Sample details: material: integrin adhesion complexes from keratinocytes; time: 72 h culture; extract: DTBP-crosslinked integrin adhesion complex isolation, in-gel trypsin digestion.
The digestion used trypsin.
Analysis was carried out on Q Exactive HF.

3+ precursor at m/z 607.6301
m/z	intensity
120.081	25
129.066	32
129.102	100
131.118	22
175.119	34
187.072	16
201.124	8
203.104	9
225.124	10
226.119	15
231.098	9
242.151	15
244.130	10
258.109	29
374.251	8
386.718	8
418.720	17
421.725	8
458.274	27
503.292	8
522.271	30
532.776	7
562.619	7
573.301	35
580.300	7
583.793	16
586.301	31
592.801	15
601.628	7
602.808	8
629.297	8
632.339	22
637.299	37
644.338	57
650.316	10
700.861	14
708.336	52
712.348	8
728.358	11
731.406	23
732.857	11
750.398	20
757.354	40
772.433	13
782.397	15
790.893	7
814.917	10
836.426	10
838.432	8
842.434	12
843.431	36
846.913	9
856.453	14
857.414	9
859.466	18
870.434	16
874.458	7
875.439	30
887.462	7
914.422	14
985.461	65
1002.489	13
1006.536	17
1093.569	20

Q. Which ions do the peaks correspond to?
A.
175.119	y_1 +R
522.271	y_4 +SM[+15.9949]I
637.299	y_5 +D
708.336	y_6 +A
836.426	y_7 +K
418.720	y_7++
532.776	y_9++ +LD
732.857	y_12++ +ERD
782.397	y_13++ +V
846.913	y_14++ +E
129.066	b_2 +AG
258.109	b_3 +E
757.354	b_7
870.434	b_8 +L
985.461	b_9 +D
592.801	b_11++ +KA
650.316	b_12++ +D
458.274	y_4-CH4SO
573.301	y_5-CH4SO
644.338	y_6-CH4SO
772.433	y_7-CH4SO
386.718	y_7-CH4SO++
887.462	y_8-CH4SO
700.861	y_12-CH4SO++
750.398	y_13-CH4SO++
814.917	y_14-CH4SO++
583.793	b_11-H2O++
842.434	a_8
586.301	parent-CH4SO+++
601.628	parent-H2O+++

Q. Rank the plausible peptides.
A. AGEVERDLDKADSM[+15.9949]IR
ID confidence: 99%

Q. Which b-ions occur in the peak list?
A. b2, b3, b7, b8, b9, b11 and b12.

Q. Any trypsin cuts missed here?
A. Cleavage did not occur after R6 and K10; the total is 2.

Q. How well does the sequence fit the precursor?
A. We calculate m/z 607.6318, so the error is -2.7 ppm.